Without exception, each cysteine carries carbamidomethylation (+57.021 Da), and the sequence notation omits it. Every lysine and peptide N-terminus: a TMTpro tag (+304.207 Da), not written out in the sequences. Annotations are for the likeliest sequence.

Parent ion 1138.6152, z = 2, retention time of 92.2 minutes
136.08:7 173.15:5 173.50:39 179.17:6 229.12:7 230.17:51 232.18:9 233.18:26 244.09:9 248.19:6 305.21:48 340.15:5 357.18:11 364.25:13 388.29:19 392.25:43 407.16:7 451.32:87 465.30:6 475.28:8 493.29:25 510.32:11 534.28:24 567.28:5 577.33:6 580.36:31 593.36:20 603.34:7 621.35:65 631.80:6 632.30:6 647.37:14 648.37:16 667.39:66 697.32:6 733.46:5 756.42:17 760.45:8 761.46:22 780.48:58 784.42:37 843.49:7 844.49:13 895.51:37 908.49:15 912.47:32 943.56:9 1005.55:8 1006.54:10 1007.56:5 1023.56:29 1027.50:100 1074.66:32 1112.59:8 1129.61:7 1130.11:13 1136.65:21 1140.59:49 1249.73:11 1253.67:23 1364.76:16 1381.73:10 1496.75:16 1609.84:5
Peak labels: 451.32 y1+, 580.36 y2+, 667.39 y3+, 780.48 y4+, 895.51 y5+, 1023.56 y6+, 1136.65 y7+, 1249.73 y8+, 1364.76 y9+, 392.25 b1+, 493.29 b2+, 621.35 b3+, 784.42 b4+, 912.47 b5+, 1027.50 b6+, 1140.59 b7+, 1253.67 b8+, 1381.73 b9+, 1496.75 b10+, 1609.84 b11+, 1005.55 y6-H2O+, 1006.54 y6-NH3+, 475.28 b2-H2O+, 603.34 b3-H2O+, 364.25 a1+, 465.30 a2+, 593.36 a3+, 756.42 a4+, 1112.59 a7+, 1129.61 parent-H2O++, 1130.11 parent-NH3++, 229.12 int DL, 244.09 int QD, 357.18 int QDL, 407.16 int YQD, 136.08 Imm-Y, 305.21 intact tag
ID: STQYQDLLQDLSEK
Probability correct: 0.99
Lower-ranked matches: nothing close
Monoisotopic mass: 2275.2193 Da
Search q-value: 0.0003
Species: Rattus norvegicus
Order taken from the database: none

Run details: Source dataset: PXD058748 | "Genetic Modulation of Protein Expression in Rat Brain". Sampled organism(s): Rattus norvegicus. Sample conditions: material: whole brain. The sample was digested using trypsin. Tandem mass spectra were obtained on Orbitrap Fusion by means of HCD fragmentation.